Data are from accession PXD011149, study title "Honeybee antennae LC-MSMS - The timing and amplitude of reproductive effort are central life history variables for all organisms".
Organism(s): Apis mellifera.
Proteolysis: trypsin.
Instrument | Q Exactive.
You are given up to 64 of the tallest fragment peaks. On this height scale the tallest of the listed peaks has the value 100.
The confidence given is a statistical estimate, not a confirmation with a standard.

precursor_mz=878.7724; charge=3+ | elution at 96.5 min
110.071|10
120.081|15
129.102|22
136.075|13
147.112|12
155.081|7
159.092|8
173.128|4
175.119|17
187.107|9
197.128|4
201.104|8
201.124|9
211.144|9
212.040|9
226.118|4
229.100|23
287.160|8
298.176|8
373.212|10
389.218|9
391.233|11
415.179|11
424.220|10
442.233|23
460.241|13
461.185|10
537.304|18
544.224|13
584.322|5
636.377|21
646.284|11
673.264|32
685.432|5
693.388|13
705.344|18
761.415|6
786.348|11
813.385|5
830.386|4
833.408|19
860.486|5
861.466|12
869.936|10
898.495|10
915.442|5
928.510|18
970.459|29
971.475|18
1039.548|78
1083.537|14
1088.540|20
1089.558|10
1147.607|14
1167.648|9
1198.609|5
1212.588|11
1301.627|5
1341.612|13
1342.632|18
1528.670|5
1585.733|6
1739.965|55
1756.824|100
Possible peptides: {"MASLTPGFTGADIANVC[Carbamidomethyl]NEAALIAAR": "60%"}
Measured neutral mass: 2633.295 Da
Fragment annotation:
110.071|10 <unknown>
120.081|15 <imm(F)>
129.102|22 <unknown>
136.075|13 <unknown>
147.112|12 <unknown>
155.081|7 <unknown>
159.092|8 <unknown>
173.128|4 <unknown>
175.119|17 <y1>
187.107|9 <unknown>
197.128|4 <unknown>
201.104|8 <unknown>
201.124|9 <unknown>
211.144|9 <unknown>
212.040|9 <unknown>
226.118|4 <unknown>
229.100|23 <unknown>
287.160|8 <unknown>
298.176|8 <unknown>
373.212|10 <unknown>
389.218|9 <unknown>
391.233|11 <unknown>
415.179|11 <unknown>
424.220|10 <unknown>
442.233|23 <unknown>
460.241|13 <unknown>
461.185|10 <unknown>
537.304|18 <unknown>
544.224|13 <unknown>
584.322|5 <unknown>
636.377|21 <unknown>
646.284|11 <unknown>
673.264|32 <unknown>
685.432|5 <y7>
693.388|13 <unknown>
705.344|18 <unknown>
761.415|6 <unknown>
786.348|11 <unknown>
813.385|5 <unknown>
830.386|4 <unknown>
833.408|19 <unknown>
860.486|5 <unknown>
861.466|12 <unknown>
869.936|10 <unknown>
898.495|10 <unknown>
915.442|5 <unknown>
928.510|18 <y9>
970.459|29 <unknown>
971.475|18 <unknown>
1039.548|78 <unknown>
1083.537|14 <unknown>
1088.540|20 <y10>
1089.558|10 <unknown>
1147.607|14 <unknown>
1167.648|9 <unknown>
1198.609|5 <unknown>
1212.588|11 <unknown>
1301.627|5 <unknown>
1341.612|13 <unknown>
1342.632|18 <unknown>
1528.670|5 <unknown>
1585.733|6 <unknown>
1739.965|55 <unknown>
1756.824|100 <unknown>